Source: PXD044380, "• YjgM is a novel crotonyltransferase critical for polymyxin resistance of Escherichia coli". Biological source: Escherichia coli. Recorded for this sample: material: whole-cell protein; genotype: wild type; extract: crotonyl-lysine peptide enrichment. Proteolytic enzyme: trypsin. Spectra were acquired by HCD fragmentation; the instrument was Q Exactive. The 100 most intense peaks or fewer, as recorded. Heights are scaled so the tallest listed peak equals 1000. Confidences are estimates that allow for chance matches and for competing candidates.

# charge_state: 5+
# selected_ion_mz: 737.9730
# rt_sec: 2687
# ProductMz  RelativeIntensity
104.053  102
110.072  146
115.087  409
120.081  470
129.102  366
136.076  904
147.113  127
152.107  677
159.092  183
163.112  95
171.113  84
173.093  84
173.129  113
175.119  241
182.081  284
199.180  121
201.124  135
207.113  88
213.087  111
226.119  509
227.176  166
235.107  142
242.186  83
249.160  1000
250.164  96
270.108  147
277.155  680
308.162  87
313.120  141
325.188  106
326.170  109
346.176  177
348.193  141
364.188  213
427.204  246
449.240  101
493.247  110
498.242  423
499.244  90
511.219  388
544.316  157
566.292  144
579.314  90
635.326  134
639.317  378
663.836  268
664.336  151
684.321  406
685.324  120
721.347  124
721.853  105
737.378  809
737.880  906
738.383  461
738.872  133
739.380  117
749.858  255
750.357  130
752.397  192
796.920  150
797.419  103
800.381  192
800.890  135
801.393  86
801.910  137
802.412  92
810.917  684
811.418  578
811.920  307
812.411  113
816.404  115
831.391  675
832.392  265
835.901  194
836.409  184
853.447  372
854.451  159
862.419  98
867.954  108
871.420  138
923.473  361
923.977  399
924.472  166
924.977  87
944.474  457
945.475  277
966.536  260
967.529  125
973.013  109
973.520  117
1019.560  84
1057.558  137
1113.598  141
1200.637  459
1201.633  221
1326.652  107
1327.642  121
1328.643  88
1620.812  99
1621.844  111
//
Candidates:
- VTVEHPDKLEEK(cr)FPQVAATGDGPDIIFWAHDR (prob. 0.90)
- VTVEHPDK(cr)LEEKFPQVAATGDGPDIIFWAHDR (prob. 0.05)
Modifications: crotonylation on K12; Elemental formula: C168H249N43O51; Monoisotopic mass: 3684.8213 Da; Matched intensity: 45%; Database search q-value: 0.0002; From protein: Maltose/maltodextrin-binding periplasmic protein (malE, P0AEY0); Position in protein: 61-92; Stretches of unproven order: V1-T2, V3-H5, P6-L9, K12-F13, P14-Q15, P23-D24, H30-D31
Peak annotations (first sequence): 110.072 -> Imm-H; 120.081 -> Imm-F; 159.092 -> Imm-W; 173.129 -> a2; 175.119 -> y1; 201.124 -> b2; 270.108 -> int DGP; 325.188 -> int PQV; 326.170 -> int PDI; 427.204 -> y3; 498.242 -> y4; 499.244 -> y4 iso1; 566.292 -> b5; 635.326 -> y10²⁺; 639.317 -> b11²⁺; 663.836 -> y11²⁺; 664.336 -> y11²⁺ iso1; 684.321 -> y5; 685.324 -> y5 iso1; 721.347 -> y12²⁺; 721.853 -> y12²⁺ iso1; 749.858 -> y13²⁺; 750.357 -> y13²⁺ iso1; 800.381 -> y14²⁺; 800.890 -> y14²⁺ iso1; 801.393 -> y14²⁺ iso2; 801.910 -> b13-H2O²⁺; 802.412 -> b13-H2O²⁺ iso1; 810.917 -> b13²⁺; 811.418 -> b13²⁺ iso1; 811.920 -> b13²⁺ iso2; 831.391 -> y6; 832.392 -> y6 iso1; 835.901 -> y15²⁺; 836.409 -> y15²⁺ iso1; 862.419 -> y16-H2O²⁺; 871.420 -> y16²⁺; 923.473 -> b15²⁺; 923.977 -> b15²⁺ iso1; 924.472 -> b15²⁺ iso2; 924.977 -> b15²⁺ iso3; 944.474 -> y7; 945.475 -> y7 iso1; 973.013 -> b16²⁺; 973.520 -> b16²⁺ iso1; 1019.560 -> b9; 1057.558 -> y8; 1326.652 -> y11; 1620.812 -> b13